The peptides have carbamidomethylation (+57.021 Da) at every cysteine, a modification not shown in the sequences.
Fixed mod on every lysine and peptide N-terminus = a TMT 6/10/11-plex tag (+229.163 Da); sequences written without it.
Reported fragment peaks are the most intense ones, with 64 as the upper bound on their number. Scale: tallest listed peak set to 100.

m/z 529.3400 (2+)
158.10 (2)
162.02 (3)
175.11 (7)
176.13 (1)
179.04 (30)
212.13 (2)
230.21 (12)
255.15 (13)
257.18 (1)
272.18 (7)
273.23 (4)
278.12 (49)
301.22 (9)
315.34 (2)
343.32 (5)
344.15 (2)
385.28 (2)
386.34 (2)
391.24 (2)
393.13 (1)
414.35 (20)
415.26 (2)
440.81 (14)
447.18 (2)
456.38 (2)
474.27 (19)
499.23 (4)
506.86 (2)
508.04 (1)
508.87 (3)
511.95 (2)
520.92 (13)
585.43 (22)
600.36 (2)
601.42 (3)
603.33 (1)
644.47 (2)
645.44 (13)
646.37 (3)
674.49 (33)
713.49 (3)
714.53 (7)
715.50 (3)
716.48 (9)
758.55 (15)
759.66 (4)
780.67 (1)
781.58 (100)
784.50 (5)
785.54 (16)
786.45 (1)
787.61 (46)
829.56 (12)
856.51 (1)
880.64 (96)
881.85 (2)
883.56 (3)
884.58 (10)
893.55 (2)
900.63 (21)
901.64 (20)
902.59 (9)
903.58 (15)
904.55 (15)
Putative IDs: {"LAWLAVR": "90%"}
Mods: only the fixed ones; Chemical formula: C48[13C]4H85N12[15N]O10; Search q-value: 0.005; Protein's organism: Homo sapiens; Observed mass: 1056.665 Da; Stretches of unproven order: W3-L4
Fragment assignments: {"175.11": "y1", "343.32": "b1", "414.35": "b2", "713.49": "b4", "784.50": "b5", "883.56": "b6", "158.10": "y1-NH3", "415.26": "b2 isotope"}

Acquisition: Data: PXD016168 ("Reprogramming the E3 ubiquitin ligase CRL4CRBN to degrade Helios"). The sample was obtained from Homo sapiens. Peptides were generated by digestion with trypsin. Measured on Orbitrap Fusion Lumos (CID). Fragment masses are of low resolution, good to about 0.5 m/z.